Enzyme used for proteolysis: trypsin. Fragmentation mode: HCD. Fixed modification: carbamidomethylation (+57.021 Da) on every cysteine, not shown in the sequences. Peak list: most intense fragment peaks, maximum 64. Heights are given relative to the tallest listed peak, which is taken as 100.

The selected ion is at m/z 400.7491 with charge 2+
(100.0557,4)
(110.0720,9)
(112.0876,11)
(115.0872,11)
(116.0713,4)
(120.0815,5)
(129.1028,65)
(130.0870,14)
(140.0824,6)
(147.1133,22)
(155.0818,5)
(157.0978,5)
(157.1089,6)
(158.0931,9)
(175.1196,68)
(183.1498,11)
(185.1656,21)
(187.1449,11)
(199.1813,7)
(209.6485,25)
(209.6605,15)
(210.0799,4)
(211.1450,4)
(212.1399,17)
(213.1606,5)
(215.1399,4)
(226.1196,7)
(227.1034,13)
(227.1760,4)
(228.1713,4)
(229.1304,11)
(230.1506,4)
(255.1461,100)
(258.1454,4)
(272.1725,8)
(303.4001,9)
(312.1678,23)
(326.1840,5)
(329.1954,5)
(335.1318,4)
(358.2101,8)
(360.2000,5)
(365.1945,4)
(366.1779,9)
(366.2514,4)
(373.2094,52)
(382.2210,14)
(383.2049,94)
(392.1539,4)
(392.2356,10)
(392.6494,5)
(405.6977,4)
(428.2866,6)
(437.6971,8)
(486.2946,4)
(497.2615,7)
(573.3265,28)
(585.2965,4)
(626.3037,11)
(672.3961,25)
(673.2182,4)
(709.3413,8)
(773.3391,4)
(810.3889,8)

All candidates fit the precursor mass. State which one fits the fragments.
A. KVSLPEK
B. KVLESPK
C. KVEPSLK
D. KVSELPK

A

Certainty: confident, 99%
Peak assignments: 129.1028 = y1-H2O, 373.2094 = y3, 573.3265 = y5, 672.3961 = y6, 147.1133 = y1, 130.0870 = y1-NH3, 392.2356 = precursor-NH3(2+), 428.2866 = b4, 258.1454 = y2-H2O, 486.2946 = y4, 228.1713 = b2, 211.1450 = b2-NH3